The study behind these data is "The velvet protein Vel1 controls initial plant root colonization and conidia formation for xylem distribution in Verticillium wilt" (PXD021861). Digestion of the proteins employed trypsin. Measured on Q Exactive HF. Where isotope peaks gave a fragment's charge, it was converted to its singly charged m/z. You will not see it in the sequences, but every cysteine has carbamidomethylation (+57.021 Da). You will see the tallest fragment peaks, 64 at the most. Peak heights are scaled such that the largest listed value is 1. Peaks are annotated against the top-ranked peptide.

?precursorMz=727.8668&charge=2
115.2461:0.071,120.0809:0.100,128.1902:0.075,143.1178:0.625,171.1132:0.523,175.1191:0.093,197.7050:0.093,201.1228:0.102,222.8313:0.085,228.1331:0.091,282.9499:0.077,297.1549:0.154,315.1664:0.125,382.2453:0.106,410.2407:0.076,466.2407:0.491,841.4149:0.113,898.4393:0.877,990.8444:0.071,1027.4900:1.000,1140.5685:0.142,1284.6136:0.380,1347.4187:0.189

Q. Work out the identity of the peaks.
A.
y1 +R	175.1191
y3 +YQ	466.2407
y6 +LFD	841.4149
y7 +G	898.4393
y8 +E	1027.4900
y9 +I	1140.5685
y11 +GS	1284.6136
b2 +AV	171.1132
b3 +G	228.1331
b4 +S	315.1664
b4-H2O	297.1549
b5-H2O	410.2407
a2	143.1178
SI internal	201.1228
imm. F	120.0809

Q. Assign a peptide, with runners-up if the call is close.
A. AVGSIEGLFDYQR - high

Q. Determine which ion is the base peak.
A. Peak m/z 1027.4900 -> y8: the last 8 residues (EGLFDYQR), charge 1+.